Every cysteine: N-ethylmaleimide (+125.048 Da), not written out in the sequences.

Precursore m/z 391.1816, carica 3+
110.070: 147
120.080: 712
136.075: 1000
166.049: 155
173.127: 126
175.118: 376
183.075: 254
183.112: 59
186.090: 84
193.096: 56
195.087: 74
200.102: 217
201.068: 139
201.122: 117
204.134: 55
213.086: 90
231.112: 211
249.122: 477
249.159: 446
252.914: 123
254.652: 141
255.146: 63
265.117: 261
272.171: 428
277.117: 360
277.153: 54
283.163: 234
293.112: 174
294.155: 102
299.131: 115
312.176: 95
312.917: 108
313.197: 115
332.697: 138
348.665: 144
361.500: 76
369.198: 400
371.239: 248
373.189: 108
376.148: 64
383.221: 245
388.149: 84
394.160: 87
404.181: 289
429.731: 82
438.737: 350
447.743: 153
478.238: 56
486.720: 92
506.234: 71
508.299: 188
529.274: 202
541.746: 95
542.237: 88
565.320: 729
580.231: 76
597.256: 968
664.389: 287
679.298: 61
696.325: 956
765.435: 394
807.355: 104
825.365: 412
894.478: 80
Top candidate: AQFEVCGHR
Confidence: 0.99
Chemical formula: C50H74N16O15S
Mass error: -0.9 ppm
Bonds covered: 7 of 8
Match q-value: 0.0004
Precursor neutral mass: 1170.523 Da
Peak identities:
110.070: 147 = immonium H
120.080: 712 = immonium F
136.075: 1000 = ?
166.049: 155 = ?
173.127: 126 = ?
175.118: 376 = y1+
183.075: 254 = b2-NH3+
183.112: 59 = ?
186.090: 84 = ?
193.096: 56 = ?
195.087: 74 = ?
200.102: 217 = b2+
201.068: 139 = ?
201.122: 117 = ?
204.134: 55 = ?
213.086: 90 = ?
231.112: 211 = ?
249.122: 477 = ?
249.159: 446 = ?
252.914: 123 = ?
254.652: 141 = ?
255.146: 63 = ?
265.117: 261 = ?
272.171: 428 = ?
277.117: 360 = ?
277.153: 54 = ?
283.163: 234 = ?
293.112: 174 = ?
294.155: 102 = ?
299.131: 115 = y4++
312.176: 95 = y2+
312.917: 108 = ?
313.197: 115 = ?
332.697: 138 = ?
348.665: 144 = y5++
361.500: 76 = ?
369.198: 400 = y3+
371.239: 248 = ?
373.189: 108 = ?
376.148: 64 = ?
383.221: 245 = ?
388.149: 84 = ?
394.160: 87 = ?
404.181: 289 = y6-H2O++
429.731: 82 = ?
438.737: 350 = ?
447.743: 153 = ?
478.238: 56 = ?
486.720: 92 = y7++
506.234: 71 = ?
508.299: 188 = ?
529.274: 202 = ?
541.746: 95 = y8-H2O++
542.237: 88 = y8-NH3++
565.320: 729 = ?
580.231: 76 = y4-NH3+
597.256: 968 = y4+
664.389: 287 = ?
679.298: 61 = y5-NH3+
696.325: 956 = y5+
765.435: 394 = ?
807.355: 104 = y6-H2O+
825.365: 412 = y6+
894.478: 80 = ?

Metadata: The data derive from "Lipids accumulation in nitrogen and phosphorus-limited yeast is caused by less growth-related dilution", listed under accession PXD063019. The study covers Yarrowia lipolytica and Rhodotorula toruloides. Sample details: strain: IFO0880; material: cells; method: label-free data-dependent acquisition, Orbitrap Fusion Lumos. The protease here was trypsin. These are HCD spectra.